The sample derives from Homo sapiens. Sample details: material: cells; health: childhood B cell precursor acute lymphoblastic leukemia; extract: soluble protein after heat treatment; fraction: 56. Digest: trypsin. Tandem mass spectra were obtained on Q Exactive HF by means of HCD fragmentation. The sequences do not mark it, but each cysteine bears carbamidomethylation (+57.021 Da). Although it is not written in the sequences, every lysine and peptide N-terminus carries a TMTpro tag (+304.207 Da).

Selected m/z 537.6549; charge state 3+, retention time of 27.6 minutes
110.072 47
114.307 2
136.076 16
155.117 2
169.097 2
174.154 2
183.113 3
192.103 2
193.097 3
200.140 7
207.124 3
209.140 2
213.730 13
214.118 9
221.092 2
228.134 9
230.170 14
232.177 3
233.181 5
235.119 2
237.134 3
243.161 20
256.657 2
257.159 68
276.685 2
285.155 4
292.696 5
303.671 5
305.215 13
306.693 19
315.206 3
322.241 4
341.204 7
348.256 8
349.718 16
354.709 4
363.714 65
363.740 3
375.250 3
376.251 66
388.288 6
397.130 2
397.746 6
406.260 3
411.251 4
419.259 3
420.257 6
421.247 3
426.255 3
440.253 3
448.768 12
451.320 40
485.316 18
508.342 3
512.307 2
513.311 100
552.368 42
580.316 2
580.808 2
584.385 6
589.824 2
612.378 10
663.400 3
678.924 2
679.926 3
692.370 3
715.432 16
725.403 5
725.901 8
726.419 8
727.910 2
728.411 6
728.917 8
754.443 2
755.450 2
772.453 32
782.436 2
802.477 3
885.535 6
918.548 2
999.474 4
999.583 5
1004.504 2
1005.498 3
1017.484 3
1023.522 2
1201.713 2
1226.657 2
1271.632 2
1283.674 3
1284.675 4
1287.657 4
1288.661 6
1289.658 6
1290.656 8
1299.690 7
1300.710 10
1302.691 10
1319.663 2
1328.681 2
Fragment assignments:
451.320,y1
552.368,y2
276.685,y2^2+
715.432,y3
772.453,y4
885.535,y5
999.583,y6
376.251,b1
513.311,b2
257.159,b2^2+
612.378,b3
306.693,b3^2+
726.419,b4
363.714,b4^2+
420.257,b5^2+
448.768,b6^2+
754.443,y4-18
354.709,b4-18^2+
411.251,b5-18^2+
440.253,b6-17^2+
348.256,a1
485.316,a2
584.385,a3
193.097,internal GY-28
200.140,internal NL-28
209.140,internal HV-28
214.118,internal VN
221.092,internal GY
228.134,internal NL
237.134,internal HV
285.155,internal NLG
110.072,Imm-H
136.076,Imm-Y
305.215,intact tag
Best candidate: AHVNLGYTK
Confidence: confident
Lower-ranked matches: none
Modifications: only the fixed ones
Formula: C61[13C]14H121N15[15N]4O19
Precursor mass error: -0.5 ppm
Intensity explained: 70%
Backbone bonds with an ion: 8 of 8